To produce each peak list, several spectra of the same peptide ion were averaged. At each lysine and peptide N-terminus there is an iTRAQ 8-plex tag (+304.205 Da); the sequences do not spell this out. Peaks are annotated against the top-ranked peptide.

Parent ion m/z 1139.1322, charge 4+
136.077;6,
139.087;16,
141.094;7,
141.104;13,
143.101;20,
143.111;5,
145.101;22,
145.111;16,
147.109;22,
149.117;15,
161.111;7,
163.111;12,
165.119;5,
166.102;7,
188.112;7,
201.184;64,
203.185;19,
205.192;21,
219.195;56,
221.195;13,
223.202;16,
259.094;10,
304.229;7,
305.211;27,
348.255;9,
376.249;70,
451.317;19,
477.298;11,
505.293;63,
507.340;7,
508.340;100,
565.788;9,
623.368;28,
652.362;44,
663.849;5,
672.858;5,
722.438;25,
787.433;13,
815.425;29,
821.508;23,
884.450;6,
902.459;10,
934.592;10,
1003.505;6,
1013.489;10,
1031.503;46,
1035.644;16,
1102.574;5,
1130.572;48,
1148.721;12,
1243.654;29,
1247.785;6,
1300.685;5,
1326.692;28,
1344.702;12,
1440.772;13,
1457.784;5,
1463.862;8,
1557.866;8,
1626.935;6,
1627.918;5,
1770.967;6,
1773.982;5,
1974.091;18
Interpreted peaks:
- y1+, 451.32
- y2+, 508.34
- y3+, 623.37
- y4+, 722.44
- y5+, 821.51
- y6+, 934.59
- y7+, 1035.64
- y8+, 1148.72
- y9+, 1247.79
- y11+, 1463.86
- y12+, 1626.94
- y13+, 1773.98
- y15+, 1974.09
- y23++, 1770.97
- immonium Y, 136.08
- intact tag, 305.21
- y12+ M+1, 1627.92
ID: VELDHDKVMNMQVKAEFYSEVLTIVVDGK (near certain)
Mods: only the fixed ones | Intensity explained: 27% | Residues whose order the peaks leave open: V1-D6, K7-K14, A15-E16, S19-E20

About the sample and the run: Sample origin: Escherichia coli. Fragmentation method: HCD.